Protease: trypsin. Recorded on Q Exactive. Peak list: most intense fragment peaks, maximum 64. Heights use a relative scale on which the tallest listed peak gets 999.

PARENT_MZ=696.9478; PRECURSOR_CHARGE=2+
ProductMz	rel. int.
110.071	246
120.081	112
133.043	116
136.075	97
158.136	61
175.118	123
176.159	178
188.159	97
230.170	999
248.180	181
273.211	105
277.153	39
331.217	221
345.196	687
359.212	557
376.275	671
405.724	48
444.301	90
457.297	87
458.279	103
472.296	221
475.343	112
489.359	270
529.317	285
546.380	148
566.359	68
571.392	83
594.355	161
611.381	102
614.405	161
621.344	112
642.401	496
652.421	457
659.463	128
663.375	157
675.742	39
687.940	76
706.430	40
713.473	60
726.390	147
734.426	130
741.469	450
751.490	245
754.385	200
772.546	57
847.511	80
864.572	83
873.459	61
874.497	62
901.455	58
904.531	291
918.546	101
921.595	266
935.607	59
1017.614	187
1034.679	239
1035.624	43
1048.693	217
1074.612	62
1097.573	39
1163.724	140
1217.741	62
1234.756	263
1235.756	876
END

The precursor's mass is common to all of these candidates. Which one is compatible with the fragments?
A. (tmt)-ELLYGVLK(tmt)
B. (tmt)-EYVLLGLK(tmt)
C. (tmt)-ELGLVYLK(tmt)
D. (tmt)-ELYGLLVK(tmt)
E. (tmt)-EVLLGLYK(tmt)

C, sequence (tmt)-ELGLVYLK(tmt). Ion types: b and y; matched: 8 for A, 12 for B, 14 for C, 8 for D and 8 for E.

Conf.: 99%
Peak labels: 230.17: cleaved tag, 376.28: y1, 359.21: b1, 642.40: b4, 652.42: y3, 741.47: b5, 904.53: b6, 529.32: b3, 489.36: y2, 921.60: y6, 751.49: y4, 1034.68: y7, 331.22: a1, 472.30: b2, 1017.61: b7, 614.41: a4, 136.08: imm Y, 444.30: a2, 864.57: y5, 687.94: prec-H2O++, 713.47: a5, 277.15: internal YL